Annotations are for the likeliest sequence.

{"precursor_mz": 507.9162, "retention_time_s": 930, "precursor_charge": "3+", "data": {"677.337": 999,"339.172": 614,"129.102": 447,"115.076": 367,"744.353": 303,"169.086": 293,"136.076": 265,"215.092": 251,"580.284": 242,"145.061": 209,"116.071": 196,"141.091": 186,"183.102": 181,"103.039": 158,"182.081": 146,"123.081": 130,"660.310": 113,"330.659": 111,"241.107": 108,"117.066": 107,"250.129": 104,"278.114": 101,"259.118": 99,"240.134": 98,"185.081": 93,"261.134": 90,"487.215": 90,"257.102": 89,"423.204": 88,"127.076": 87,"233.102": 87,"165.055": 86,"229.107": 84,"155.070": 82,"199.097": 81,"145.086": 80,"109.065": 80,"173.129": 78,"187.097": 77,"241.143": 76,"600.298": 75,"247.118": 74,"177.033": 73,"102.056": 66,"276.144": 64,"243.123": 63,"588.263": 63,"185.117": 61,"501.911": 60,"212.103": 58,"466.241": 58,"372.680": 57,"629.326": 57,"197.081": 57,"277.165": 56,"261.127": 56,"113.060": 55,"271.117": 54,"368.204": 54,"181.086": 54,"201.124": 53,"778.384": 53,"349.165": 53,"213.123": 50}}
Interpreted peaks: 182.081: y1 | 466.241: y3 | 580.284: y4 | 677.337: y5 | 339.172: y5^2 | 778.384: y6 | 145.061: b2 | 629.326: b6 | 744.353: b7 | 372.680: b7^2 | 423.204: b8^2 | 660.310: y5-NH3 | 330.659: y5-NH3^2 | 240.134: b3-H2O | 117.066: a2 | 501.911: precursor-H2O^3 | 173.129: int(SL-CO) | 201.124: int(SL) | 212.103: int(PN) | 368.204: int(PNR) | 487.215: int(KNED) | 102.056: E immonium | 136.076: Y immonium
Call: GSLKNEDTPNRQY, probability 99%
PTMs: none | Chemical formula: C63H100N20O24 | Monoisotopic mass: 1520.7219 Da | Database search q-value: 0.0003 | Organism: Mus musculus

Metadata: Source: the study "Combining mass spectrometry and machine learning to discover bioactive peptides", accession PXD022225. The origin of the sample is Mus musculus. Heat-stabilized tissue extracted with 0.5% acetic acid or 6 M urea, 10 kDa MWCO filtration, C8 StageTips, no reduction/alkylation; nano-LC C18 160 min gradient on Q Exactive/QE HF, top6 HCD DDA. The sample: material: brain; strain: C57BL/KS; genotype: Lepr db/+; health: lean control; time: age 15 weeks. Take into account that no protease digestion was applied to these peptides. The fragments were produced by HCD.